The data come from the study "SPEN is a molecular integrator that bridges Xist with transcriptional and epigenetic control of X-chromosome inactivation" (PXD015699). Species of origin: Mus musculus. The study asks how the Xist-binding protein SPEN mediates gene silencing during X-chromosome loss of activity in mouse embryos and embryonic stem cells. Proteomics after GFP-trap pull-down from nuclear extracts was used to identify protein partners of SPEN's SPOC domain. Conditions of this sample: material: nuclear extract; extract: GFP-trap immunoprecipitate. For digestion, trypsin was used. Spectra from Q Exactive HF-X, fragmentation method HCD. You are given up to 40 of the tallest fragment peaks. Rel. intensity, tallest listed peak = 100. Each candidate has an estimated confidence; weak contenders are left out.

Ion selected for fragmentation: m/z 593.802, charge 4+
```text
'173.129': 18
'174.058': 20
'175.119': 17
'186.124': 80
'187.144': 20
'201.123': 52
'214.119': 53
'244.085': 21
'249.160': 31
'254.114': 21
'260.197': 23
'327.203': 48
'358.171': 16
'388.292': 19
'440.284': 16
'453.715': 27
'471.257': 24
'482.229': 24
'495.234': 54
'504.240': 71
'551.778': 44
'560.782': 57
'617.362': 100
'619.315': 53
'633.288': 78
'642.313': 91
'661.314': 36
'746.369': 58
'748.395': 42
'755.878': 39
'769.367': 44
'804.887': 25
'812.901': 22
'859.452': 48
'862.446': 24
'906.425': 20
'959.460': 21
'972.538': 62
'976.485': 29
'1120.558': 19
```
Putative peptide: (ac)-MDIRPNHTIYINNMNDKIK (99%)
Chemical formula: C102H166N30O31S2 | Explained intensity: 51% | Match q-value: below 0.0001 | From protein: U2 small nuclear ribonucleoprotein B'' (Snrpb2, Q9CQI7) | Measured neutral mass: 2371.179 Da | Order not fixed by the main ion series: D2-N6, N15-D16, I18-K19
Explained peaks: 260.197 [y2], 388.292 [y3], 617.362 [y5], 748.395 [y6], 862.446 [y7], 976.485 [y8], 174.058 [b1], 769.367 [b6], 906.425 [b7], 453.715 [b7++], 504.240 [b8++], 1120.558 [b9], 560.782 [b9++], 642.313 [b10++], 755.878 [b12++], 812.901 [b13++], 959.460 [y8-NH3], 495.234 [b8-H2O++], 551.778 [b9-H2O++], 358.171 [NDK internal], 471.257 [NDKI internal]
Looks chimeric with: NVLLLGEDGAGK, 2+, precursor 593.33. Ions: 214.119 [b2], 327.203 [b3], 440.284 [b4], 633.288 [y7], 746.369 [y8], 859.452 [y9], 972.538 [y10]